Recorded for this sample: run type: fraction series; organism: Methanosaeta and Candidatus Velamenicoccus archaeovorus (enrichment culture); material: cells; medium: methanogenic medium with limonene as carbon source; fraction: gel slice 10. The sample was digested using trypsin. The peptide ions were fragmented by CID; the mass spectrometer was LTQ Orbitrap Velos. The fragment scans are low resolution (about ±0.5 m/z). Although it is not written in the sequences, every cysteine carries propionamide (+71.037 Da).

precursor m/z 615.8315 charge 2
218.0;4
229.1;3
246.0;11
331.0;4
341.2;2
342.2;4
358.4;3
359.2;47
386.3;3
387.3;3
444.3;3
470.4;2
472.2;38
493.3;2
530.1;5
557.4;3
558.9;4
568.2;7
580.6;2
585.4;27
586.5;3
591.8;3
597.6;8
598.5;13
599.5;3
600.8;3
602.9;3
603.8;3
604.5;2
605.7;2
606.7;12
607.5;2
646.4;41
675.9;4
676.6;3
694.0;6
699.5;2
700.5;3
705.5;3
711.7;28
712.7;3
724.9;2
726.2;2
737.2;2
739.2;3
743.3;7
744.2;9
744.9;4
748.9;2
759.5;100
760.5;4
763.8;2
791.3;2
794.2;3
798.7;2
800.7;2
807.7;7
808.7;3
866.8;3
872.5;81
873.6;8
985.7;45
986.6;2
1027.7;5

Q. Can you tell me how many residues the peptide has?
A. Peptide length = 11 residues.

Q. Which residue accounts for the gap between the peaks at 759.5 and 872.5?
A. Peak-to-peak difference 113.0; matches leucine or isoleucine (L/I), residue mass 113.1.

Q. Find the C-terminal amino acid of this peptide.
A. K, that is, lysine.

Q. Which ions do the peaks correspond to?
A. 759.5 y7+ | 872.5 y8+ | 359.2 b3+ | 985.7 y9+ | 646.4 y6+ | 472.2 b4+ | 585.4 b5+ | 606.7 precursor-H2O++ | 246.0 b2+ | 873.6 y8+ isotope | 1027.7 b9+ | 558.9 y10++ | 342.2 b3-NH3+ | 760.5 y7+ isotope | 586.5 b5+ isotope | 557.4 a5+ | 229.1 b2-NH3+ | 444.3 a4+ | 341.2 b3-H2O+ | 986.6 y9+ isotope

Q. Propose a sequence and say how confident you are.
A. NMLILPDMVGK
Match confidence: 0.99

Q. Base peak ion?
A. Assignment for m/z 759.5: y7+, i.e. the last 7 residues (LPDMVGK), charge 1+.

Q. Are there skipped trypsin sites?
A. Zero.

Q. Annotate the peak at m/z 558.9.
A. m/z 558.9: y10++, the last 10 residues (MLILPDMVGK), charge 2+.